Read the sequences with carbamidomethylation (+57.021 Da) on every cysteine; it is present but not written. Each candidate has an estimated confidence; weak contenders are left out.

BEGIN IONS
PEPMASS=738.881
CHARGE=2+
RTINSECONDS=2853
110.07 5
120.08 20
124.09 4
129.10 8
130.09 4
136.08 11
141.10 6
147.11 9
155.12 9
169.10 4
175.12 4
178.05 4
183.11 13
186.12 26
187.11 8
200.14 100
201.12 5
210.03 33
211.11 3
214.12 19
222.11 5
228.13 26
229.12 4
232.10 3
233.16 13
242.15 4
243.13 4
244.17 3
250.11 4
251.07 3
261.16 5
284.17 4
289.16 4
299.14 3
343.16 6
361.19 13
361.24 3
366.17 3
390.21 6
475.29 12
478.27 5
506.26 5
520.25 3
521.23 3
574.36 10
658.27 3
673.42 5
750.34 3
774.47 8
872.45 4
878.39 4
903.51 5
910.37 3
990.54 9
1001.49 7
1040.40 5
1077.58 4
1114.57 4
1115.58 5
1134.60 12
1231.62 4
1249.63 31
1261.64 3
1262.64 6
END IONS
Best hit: NIDGSSETVVNTLK
Estimated confidence: high, 99%
PTMs: none
Chemical formula: C61H105N17O25
Theoretical neutral mass: 1475.7468 Da
Protein match: BRO1 domain-containing protein (PLOB_00000631, A0ABN8N7F3)
Taxon: Porites lobata
Neutral mass: 1475.747 Da
Residues the ladder does not order: N1-I2, T12-L13
Fragment matches:
a2 200.14
y12 1249.63
int. VN-CO 186.12
b2 228.13
int. VN 214.12
int. TV-H2O 183.11
y11 1134.60
y4 475.29
y5 574.36
y1 147.11
y9 990.54
y7 774.47
y1-H2O 129.10
b3 343.16
y6 673.42
y8 903.51
int. TV 201.12
y12-H2O 1231.62
y1-NH3 130.09
y10 1077.58
int. ID 229.12
y3 361.24
b2-NH3 211.11

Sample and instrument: The sample was taken from Porites lobata. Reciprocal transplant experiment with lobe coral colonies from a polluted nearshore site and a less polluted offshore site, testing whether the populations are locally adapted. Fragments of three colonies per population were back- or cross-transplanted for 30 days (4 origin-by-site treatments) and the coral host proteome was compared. Recorded for this sample: material: coral fragment; extract: host S9 post-mitochondrial protein fraction, tryptic digest. Digested with trypsin. Spectra from Q Exactive, fragmentation method HCD.